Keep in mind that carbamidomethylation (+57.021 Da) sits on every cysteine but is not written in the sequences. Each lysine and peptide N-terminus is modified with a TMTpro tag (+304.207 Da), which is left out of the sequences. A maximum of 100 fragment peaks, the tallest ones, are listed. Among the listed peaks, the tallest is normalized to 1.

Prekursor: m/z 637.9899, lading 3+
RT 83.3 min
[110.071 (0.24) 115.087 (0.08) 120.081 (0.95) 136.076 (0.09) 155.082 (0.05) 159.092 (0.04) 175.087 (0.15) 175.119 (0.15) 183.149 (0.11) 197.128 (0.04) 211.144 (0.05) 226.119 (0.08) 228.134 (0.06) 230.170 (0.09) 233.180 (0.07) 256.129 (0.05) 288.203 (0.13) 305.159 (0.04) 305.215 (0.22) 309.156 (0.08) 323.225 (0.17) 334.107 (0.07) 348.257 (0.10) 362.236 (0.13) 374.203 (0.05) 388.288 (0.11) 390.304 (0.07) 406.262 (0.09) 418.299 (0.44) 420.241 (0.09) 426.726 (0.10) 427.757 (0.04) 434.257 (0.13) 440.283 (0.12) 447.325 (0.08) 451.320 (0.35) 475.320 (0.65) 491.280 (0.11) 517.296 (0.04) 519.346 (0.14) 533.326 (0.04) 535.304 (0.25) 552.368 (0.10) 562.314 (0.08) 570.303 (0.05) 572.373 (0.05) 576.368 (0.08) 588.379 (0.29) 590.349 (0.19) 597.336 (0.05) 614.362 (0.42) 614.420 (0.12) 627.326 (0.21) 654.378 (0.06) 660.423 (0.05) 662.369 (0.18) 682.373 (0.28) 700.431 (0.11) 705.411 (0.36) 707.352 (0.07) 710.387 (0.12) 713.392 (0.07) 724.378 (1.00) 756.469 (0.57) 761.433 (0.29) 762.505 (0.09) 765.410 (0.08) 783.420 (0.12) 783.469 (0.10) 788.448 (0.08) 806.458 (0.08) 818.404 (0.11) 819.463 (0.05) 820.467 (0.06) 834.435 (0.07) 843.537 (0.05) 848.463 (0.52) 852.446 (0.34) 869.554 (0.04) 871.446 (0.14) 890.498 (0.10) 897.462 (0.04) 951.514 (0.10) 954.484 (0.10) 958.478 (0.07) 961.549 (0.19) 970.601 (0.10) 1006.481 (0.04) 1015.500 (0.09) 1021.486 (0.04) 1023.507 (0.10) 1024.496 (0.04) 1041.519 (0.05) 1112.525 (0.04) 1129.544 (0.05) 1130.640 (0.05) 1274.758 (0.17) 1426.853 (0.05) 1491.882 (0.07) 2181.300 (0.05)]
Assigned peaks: 175.119 -> y1 +R, 570.303 -> y4 +TFF, 627.326 -> y5 +G, 724.378 -> y6 +P, 871.446 -> y7 +F, 958.478 -> y8 +S, 1015.500 -> y9 +G, 1129.544 -> y10 +N, 434.257 -> b1 +E, 535.304 -> b2 +T, 682.373 -> b3 +F, 783.420 -> b4 +T, 897.462 -> b5 +N, 954.484 -> b6 +G, 1041.519 -> b7 +S, 305.159 -> y2-NH3, 707.352 -> y6-NH3, 1112.525 -> y10-NH3, 517.296 -> b2-H2O, 765.410 -> b4-H2O, 1023.507 -> b7-H2O, 1024.496 -> b7-NH3, 406.262 -> a1, 654.378 -> a3, 256.129 -> internal PGT, 120.081 -> F immonium, 305.215 -> cleaved tag
Best match: ETFTNGSFPGTFFR (0.99)
Mods: only the fixed ones | Elemental formula: C83[13C]7H127N19[15N]2O25 | Theoretical neutral mass: 1910.9488 Da | Error: -0.5 ppm | Explained intensity: 31% | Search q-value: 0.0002 | Neutral mass: 1910.948 Da | Stretches of unproven order: T11-F13
Likely interfering peptide: ITGEM[Oxidation]VLSFPAGITR, charge 3, m/z 638.02; its peaks: 519.346 -> b2, 576.368 -> b3, 614.362 -> y6, 705.411 -> b4, 761.433 -> y7, 848.463 -> y8, 852.446 -> b5, 951.514 -> b6, 961.549 -> y9

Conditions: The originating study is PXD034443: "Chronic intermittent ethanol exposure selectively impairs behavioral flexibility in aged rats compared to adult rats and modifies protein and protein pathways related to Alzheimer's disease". In terms of species, the sample is from Rattus norvegicus. Experimental condition: material: hippocampus; time: aged (70 weeks old at start); tmt mix: ethanol gavage and water gavage rats; fraction: 10. Protein digestion was performed with trypsin. Tandem mass spectra were obtained on Q Exactive HF.